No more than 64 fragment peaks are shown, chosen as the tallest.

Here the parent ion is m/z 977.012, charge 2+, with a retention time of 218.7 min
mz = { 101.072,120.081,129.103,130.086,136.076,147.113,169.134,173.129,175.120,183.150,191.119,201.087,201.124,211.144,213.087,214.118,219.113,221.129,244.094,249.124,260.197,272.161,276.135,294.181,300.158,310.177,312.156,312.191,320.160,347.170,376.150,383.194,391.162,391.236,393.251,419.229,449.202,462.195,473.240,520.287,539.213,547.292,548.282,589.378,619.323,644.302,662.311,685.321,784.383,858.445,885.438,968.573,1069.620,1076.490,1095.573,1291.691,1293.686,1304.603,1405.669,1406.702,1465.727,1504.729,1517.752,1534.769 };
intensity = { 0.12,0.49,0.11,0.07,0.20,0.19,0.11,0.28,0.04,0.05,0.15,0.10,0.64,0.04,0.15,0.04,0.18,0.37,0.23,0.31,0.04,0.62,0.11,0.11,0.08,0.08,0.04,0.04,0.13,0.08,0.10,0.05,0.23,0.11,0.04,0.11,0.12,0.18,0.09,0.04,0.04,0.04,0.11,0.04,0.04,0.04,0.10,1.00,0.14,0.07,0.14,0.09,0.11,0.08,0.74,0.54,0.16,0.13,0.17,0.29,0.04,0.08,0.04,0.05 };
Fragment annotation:
147.113  y1+ +K
310.177  y2+ +Y
473.240  y3+ +Y
685.321  y5+ +PD
784.383  y6+ +V
885.438  y7+ +T
1095.573  y9+ +PL
548.282  y9++
1291.691  y11+ +PV
1406.702  y12+ +D
1534.769  y13+ +Q
201.124  b2+ +SL
272.161  b3+ +A
419.229  b4+ +F
547.292  b5+ +Q
662.311  b6+ +D
858.445  b8+ +PV
129.103  y1-H2O+
130.086  y1-NH3+
1517.752  y13-NH3+
644.302  b6-H2O+
173.129  a2+
391.236  a4+
183.150  int(PL-CO)
191.119  int(AF-CO)
211.144  int(PL)
213.087  int(DP)
219.113  int(AF)
244.094  int(QD)
276.135  int(FQ)
294.181  int(PVP)
312.156  int(DPV)
312.191  int(PLT)
347.170  int(AFQ)
376.150  int(PDY)
391.162  int(FQD)
462.195  int(AFQD)
539.213  int(PDYY)
101.072  imm Q
120.081  imm F
136.076  imm Y
Shortlist:
1) SLAFQDPVPLTVPDYYK	confident
Molecular formula: C93H137N19O27
Theoretical neutral mass: 1951.9931 Da
Explained intensity: 77%
Bonds covered: 12 of 16
Protein match: Transcription intermediary factor 1-alpha (TRIM24, O15164)
Residues: 921-937
Protein's organism: Homo sapiens
Observed mass: 1952.009 Da

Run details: Species sampled: Homo sapiens. Recorded for this sample: material: cell line; strain: IGROV1. Peptides were fragmented with HCD.